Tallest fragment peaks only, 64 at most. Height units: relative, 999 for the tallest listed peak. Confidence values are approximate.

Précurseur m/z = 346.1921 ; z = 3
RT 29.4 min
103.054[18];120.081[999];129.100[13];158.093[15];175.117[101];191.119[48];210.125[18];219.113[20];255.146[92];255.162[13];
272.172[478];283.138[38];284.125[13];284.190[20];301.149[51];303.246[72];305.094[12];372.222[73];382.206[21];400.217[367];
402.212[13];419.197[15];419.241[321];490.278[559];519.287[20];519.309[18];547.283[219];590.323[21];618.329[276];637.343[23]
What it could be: {"KGDVFAFPR": "99%"}
Modified residues: none | Error: +4.1 ppm | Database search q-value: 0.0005 | Order taken from the database: K1-D3
Explained peaks:
| m/z | ion |
|---|---|
| 120.081 | immonium F |
| 158.093 | y1-NH3+ |
| 175.117 | y1+ |
| 191.119 | FA-CO internal |
| 210.125 | y3++ |
| 219.113 | FA internal |
| 255.146 | y2-NH3+ |
| 272.172 | y2+ |
| 283.138 | b3-H2O+ |
| 284.125 | b3-NH3+ |
| 301.149 | b3+ |
| 372.222 | a4+ |
| 382.206 | b4-H2O+ |
| 400.217 | b4+ |
| 402.212 | y3-NH3+ |
| 419.241 | y3+ |
| 490.278 | y4+ |
| 519.287 | a5+ |
| 547.283 | b5+ |
| 618.329 | b6+ |
| 637.343 | y5+ |

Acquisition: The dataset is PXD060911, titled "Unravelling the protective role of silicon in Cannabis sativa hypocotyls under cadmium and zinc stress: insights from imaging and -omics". Sample species: Cannabis sativa. Conditions of this sample: material: hypocotyl; treatment: cadmium + silicon. The proteins had been digested by trypsin. How were the spectra acquired? On TripleTOF 6600, using CID.